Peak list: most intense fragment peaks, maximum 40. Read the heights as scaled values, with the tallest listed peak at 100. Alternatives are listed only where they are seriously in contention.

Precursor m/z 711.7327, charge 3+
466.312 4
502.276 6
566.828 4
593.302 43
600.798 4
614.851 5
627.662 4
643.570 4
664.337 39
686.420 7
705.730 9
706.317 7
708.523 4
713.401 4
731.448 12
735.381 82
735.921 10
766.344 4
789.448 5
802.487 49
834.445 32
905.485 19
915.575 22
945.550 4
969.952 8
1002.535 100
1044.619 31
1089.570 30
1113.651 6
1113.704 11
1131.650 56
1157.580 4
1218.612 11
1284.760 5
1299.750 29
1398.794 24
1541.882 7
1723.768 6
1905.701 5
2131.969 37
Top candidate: VRPLPPAAIESPAVAAPAYSR
Confidence: 99%
PTMs: none
Formula: C97H157N27O27
Theoretical neutral mass: 2132.1742 Da
Error: +1.0 ppm
Explained intensity: 81%
Bonds covered: 11 of 20
Precursor neutral mass: 2132.176 Da
Residues the ladder does not order: V1-L4, P5-A7, P17-R21
Ion assignments:
466.312 4 b4
502.276 6 none
566.828 4 none
593.302 43 y5
600.798 4 y12-H2O^2
614.851 5 b12^2
627.662 4 none
643.570 4 none
664.337 39 y6
686.420 7 none
705.730 9 p-H2O^3
706.317 7 none
708.523 4 none
713.401 4 none
731.448 12 b7
735.381 82 y7
735.921 10 none
766.344 4 none
789.448 5 none
802.487 49 b8
834.445 32 y8
905.485 19 y9
915.575 22 b9
945.550 4 none
969.952 8 none
1002.535 100 y10
1044.619 31 b10
1089.570 30 y11
1113.651 6 b11-H2O
1113.704 11 none
1131.650 56 b11
1157.580 4 none
1218.612 11 y12
1284.760 5 none
1299.750 29 b13
1398.794 24 b14
1541.882 7 none
1723.768 6 none
1905.701 5 none
2131.969 37 none

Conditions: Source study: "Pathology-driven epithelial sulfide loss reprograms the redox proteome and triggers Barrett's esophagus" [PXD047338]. organism=Homo sapiens. Sample details: material: esophageal biopsy. Digestion was done with trypsin. For these measurements the instrument was timsTOF Pro 2.